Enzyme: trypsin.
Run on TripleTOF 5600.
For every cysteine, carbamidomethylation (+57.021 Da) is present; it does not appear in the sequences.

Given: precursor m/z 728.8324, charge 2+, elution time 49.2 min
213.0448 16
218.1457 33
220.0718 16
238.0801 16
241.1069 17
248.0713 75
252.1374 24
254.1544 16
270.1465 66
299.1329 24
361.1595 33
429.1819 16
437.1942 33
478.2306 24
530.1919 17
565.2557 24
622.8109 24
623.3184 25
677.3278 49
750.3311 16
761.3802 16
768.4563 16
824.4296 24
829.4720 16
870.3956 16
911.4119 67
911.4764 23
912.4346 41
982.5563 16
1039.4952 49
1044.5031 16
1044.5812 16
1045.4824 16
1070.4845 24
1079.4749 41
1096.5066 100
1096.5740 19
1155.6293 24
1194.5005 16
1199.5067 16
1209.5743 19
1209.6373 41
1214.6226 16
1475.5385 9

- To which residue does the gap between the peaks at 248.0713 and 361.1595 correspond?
  Difference 113.0882, in line with leucine or isoleucine (L/I) (residue mass 113.0841).

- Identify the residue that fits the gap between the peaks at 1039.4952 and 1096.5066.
  The gap equals 57.0114 and corresponds to glycine (G), which has a residue mass of 57.0215.

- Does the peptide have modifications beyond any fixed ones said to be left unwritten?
  Nope.

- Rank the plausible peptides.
    SCLGQSFAQMEAK (prob. 99%)

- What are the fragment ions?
  218.1457 is y2, 478.2306 is y4, 677.3278 is y6, 911.4119 is y8, 1039.4952 is y9, 1096.5066 is y10, 1209.5743 is y11, 248.0713 is b2, 361.1595 is b3, 1079.4749 is y10-NH3, 220.0718 is a2

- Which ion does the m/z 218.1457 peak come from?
  The peak at m/z 218.1457 is y2: the last 2 residues (AK), charge 1+.

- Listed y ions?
  y2, y4, y6, y8, y9, y10 and y11.

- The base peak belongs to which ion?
  At m/z 1096.5066: y10, corresponding to the last 10 residues (GQSFAQMEAK), charge 1+.